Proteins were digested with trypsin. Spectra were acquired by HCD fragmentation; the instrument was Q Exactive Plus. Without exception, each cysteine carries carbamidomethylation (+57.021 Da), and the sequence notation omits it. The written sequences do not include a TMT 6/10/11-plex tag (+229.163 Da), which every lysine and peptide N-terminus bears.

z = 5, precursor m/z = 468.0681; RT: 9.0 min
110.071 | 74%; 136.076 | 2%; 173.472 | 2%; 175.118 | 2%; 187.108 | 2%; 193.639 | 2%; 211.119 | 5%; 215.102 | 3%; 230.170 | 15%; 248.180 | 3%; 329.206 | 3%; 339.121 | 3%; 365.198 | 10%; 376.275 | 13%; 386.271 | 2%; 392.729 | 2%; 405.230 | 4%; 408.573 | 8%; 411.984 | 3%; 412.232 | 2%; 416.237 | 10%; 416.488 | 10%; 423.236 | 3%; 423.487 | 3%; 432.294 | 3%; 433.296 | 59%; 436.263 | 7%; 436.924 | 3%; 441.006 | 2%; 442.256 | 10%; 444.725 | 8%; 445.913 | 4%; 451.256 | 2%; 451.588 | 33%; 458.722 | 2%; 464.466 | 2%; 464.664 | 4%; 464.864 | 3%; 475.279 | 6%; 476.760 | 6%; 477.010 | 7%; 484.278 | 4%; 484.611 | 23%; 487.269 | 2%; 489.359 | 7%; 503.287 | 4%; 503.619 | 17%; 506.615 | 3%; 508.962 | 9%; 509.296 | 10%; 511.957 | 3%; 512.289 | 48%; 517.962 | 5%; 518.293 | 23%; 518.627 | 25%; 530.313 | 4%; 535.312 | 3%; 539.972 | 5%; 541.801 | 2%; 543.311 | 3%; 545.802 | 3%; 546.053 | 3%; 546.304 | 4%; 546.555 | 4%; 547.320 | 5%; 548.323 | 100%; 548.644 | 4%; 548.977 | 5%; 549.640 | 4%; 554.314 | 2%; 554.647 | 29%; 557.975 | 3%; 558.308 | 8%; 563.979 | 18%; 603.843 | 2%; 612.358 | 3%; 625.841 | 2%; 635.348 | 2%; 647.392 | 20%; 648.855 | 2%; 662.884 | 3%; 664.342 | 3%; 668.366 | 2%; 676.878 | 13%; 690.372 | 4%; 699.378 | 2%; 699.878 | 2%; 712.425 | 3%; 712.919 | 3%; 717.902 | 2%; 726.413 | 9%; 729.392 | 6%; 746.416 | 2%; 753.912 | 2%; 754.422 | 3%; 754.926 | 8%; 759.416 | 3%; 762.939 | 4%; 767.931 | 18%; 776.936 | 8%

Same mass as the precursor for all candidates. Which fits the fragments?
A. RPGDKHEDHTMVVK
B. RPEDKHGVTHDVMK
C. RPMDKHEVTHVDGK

C fits best. Number of matched b and y ions: 3 for A, 5 for B and 20 for C.

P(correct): 99%
Peak labels: {"548.32": "y3", "110.07": "imm H", "433.30": "y2", "451.59": "b7+++", "518.63": "b9+++ iso1", "518.29": "b9+++", "484.61": "b8+++", "647.39": "y4", "563.98": "b10+++", "767.93": "b9-H2O++", "230.17": "tag ion", "376.28": "y1", "676.88": "b7++", "365.20": "b4++", "726.41": "b8++", "776.94": "b9++", "408.57": "b6+++", "729.39": "b4", "530.31": "y3-H2O", "484.28": "y7-NH3++", "464.66": "precursor-NH3^5", "612.36": "b6++", "535.31": "b5-NH3++", "215.10": "VD internal", "464.86": "precursor-NH3^5 iso1", "392.73": "y5++", "386.27": "b1", "717.90": "b8-NH3++", "635.35": "b12+++", "193.64": "b1++", "668.37": "b7-NH3++", "603.84": "b6-NH3++", "187.11": "VD-CO internal", "464.47": "precursor-H2O^5", "625.84": "y9++"}